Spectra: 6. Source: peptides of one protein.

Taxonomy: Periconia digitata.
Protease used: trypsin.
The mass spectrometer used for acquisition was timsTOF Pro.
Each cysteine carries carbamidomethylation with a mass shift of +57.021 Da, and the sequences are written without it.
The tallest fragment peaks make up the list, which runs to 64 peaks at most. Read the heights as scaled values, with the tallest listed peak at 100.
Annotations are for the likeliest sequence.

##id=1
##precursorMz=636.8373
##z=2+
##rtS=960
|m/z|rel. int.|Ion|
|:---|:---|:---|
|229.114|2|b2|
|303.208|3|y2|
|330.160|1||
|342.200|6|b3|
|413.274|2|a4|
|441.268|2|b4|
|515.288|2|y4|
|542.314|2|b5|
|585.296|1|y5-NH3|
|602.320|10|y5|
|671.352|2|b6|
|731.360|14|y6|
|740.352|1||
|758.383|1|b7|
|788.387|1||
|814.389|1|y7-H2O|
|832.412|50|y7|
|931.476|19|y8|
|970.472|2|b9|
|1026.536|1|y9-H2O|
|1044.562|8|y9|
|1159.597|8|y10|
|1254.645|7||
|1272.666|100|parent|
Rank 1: LDLVTESPDKR
Assignment confidence: 0.99
Lower-ranked matches: none

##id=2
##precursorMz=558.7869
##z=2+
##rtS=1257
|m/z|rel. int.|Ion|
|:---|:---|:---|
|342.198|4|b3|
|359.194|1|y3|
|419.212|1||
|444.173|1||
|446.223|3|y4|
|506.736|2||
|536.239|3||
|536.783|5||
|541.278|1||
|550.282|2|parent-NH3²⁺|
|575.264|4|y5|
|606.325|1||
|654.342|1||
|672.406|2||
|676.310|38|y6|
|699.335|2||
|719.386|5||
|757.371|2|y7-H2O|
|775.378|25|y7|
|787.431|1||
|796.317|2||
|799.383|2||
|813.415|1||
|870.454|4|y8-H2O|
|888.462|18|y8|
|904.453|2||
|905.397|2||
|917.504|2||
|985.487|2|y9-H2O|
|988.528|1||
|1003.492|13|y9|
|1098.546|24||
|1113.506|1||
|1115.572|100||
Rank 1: LDLVTESPDK
Assignment confidence: 0.99
Lower-ranked matches: none

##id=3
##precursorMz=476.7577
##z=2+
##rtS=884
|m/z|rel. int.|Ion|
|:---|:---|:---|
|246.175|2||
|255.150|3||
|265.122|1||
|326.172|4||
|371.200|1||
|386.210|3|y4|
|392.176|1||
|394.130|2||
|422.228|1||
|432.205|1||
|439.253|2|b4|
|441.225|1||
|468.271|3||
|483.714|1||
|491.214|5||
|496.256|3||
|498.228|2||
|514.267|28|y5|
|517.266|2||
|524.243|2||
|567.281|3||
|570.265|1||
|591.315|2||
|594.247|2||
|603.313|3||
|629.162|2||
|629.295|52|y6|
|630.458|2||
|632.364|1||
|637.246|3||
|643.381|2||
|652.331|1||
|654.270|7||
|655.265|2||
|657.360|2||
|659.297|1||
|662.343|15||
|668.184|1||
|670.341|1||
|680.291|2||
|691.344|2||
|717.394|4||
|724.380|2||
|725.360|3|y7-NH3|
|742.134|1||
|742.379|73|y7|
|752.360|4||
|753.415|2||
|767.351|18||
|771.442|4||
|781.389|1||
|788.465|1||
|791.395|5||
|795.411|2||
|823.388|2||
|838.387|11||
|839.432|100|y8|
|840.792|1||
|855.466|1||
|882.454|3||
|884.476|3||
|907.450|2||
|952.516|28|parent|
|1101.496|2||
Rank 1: LPLDQGGPR
Assignment confidence: 0.99
Lower-ranked matches: none

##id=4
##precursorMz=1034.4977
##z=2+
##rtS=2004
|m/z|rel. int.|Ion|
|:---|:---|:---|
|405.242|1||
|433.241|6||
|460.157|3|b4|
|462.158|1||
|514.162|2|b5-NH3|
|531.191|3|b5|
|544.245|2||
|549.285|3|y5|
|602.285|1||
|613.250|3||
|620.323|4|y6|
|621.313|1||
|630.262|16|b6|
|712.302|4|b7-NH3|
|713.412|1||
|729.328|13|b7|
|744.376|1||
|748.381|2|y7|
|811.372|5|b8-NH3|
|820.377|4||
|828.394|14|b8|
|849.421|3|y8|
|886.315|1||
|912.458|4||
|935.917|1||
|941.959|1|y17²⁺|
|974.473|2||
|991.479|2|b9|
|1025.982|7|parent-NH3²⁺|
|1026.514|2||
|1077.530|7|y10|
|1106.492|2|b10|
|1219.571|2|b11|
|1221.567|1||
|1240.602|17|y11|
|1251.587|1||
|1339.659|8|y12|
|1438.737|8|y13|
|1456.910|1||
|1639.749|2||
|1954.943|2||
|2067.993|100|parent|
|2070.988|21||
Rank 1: NANCAVVVYDITQASSLDK
Assignment confidence: 0.99
Lower-ranked matches: none

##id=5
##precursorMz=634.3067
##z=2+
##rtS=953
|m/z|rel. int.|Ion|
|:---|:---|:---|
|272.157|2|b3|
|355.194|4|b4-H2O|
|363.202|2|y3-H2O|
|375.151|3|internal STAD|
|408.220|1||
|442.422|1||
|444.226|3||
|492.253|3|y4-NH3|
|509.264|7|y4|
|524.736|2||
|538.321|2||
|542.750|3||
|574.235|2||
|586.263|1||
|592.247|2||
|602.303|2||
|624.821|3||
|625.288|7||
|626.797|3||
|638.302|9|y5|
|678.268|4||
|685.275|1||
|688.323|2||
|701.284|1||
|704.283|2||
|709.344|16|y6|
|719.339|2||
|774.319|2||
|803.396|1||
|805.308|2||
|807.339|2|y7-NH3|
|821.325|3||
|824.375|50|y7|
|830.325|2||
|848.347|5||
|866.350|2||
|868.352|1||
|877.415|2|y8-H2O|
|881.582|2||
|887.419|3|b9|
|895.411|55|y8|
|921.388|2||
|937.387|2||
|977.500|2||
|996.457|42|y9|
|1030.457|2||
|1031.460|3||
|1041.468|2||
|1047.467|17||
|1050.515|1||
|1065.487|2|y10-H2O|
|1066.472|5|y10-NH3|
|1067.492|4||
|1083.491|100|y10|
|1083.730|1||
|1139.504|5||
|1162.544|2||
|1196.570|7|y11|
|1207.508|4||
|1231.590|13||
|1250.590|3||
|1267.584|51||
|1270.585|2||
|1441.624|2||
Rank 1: AISTADAEQYAK
Assignment confidence: 0.99
Lower-ranked matches: none

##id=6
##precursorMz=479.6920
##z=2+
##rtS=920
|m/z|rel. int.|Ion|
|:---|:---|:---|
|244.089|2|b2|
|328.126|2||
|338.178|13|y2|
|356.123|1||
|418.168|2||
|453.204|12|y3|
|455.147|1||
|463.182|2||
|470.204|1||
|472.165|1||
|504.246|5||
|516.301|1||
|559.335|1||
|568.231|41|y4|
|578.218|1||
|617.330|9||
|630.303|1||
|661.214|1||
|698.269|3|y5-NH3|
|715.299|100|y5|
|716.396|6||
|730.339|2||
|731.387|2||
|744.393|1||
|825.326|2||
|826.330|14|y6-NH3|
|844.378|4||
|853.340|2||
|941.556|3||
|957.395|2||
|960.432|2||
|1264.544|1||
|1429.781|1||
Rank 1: DQFDDYR
Assignment confidence: 0.99
Lower-ranked matches: none

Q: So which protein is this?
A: Rab5 (PDIGIT_LOCUS9224, A0A9W4UJG1).

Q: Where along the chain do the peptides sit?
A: DQFDDYR (44-50), NANCAVVVYDITQASSLDK (94-112), LDLVTESPDK (137-146), LDLVTESPDKR (137-147), AISTADAEQYAK (148-159), LPLDQGGPR (187-195).

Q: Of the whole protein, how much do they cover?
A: The covered part amounts to 58 of 223 residues (26%).